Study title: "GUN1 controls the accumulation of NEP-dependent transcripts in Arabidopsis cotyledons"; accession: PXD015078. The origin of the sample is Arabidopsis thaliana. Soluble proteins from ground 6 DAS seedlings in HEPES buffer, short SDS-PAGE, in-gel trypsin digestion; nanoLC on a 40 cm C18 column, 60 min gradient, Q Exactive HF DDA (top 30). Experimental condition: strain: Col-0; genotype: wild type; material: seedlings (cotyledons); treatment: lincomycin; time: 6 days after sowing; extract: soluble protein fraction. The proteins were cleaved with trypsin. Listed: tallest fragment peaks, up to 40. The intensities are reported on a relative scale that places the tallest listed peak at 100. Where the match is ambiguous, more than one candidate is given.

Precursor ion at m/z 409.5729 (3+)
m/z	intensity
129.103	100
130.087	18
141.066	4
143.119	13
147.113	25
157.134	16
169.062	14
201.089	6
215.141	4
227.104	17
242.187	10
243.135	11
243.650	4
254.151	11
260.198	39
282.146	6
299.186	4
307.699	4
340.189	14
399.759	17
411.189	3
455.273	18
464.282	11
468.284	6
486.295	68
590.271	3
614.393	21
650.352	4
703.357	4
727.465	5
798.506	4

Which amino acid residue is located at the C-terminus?
Lysine, i.e. K.

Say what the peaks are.
129.103 y1-H2O | 130.087 y1-NH3 | 147.113 y1 | 169.062 b2-H2O | 201.089 int EA | 215.141 int LE-CO | 227.104 int PE | 242.187 y2-H2O | 243.135 int LE | 243.650 y4++ | 260.198 y2 | 282.146 b3-H2O | 299.186 y5-NH3++ | 307.699 y5++ | 340.189 int PEL | 399.759 y7++ | 411.189 b4-H2O | 455.273 y8-H2O++ | 464.282 y8++ | 468.284 y4-H2O | 486.295 y4 | 614.393 y5 | 727.465 y6 | 798.506 y7

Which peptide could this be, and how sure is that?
{"EGLEALKPELK": 0.99}

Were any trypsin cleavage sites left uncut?
Zero missed sites.

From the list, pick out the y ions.
y1, y2, y4, y5, y6, y7 and y8.